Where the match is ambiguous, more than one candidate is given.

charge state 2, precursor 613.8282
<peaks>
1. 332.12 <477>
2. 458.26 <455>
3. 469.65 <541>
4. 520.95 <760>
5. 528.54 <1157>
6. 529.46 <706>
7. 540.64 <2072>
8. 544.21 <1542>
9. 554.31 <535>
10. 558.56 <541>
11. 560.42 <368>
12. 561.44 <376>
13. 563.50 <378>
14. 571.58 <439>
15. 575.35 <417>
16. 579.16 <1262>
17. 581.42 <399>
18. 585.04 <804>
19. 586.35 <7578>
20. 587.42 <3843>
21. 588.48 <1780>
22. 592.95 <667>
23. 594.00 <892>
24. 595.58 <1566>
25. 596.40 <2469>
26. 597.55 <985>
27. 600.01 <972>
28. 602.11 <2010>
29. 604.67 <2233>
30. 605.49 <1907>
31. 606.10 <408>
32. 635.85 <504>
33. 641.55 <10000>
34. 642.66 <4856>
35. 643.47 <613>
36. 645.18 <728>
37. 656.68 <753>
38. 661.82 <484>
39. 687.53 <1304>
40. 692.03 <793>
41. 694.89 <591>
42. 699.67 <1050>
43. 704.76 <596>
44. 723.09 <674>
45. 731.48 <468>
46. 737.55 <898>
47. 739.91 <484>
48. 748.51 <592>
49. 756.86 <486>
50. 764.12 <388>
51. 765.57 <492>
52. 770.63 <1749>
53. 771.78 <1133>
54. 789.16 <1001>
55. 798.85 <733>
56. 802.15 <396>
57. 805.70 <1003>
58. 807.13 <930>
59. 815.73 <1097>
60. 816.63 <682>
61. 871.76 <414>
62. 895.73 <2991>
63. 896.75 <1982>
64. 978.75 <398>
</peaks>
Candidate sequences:
1. AFLPVIESFGF (80%)
Ion assignments: b6 (641.55); y5 (586.35); b6 iso1 (642.66); y5 iso1 (587.42); y8 (895.73); y8 iso1 (896.75); b7 (770.63); b5 (528.54); b7 iso1 (771.78); y6 (699.67)

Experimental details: Sample from Selaginella moellendorffii. Co-fractionation mass spectrometry of a native protein extract from the spike moss Selaginella moellendorffii to discover conserved protein complexes. One extract from green tissue was separated by size exclusion chromatography and by a triple-column ion exchange series, and each fraction was analysed by LC-MS/MS. Experimental condition: run type: fraction series; material: green tissue; extract: native protein extract, size exclusion chromatography; fraction: SEC fraction 23. Proteolytic enzyme: trypsin. Instrument of acquisition: Orbitrap Fusion Lumos. MS2 resolution: low (0.5 m/z tolerance).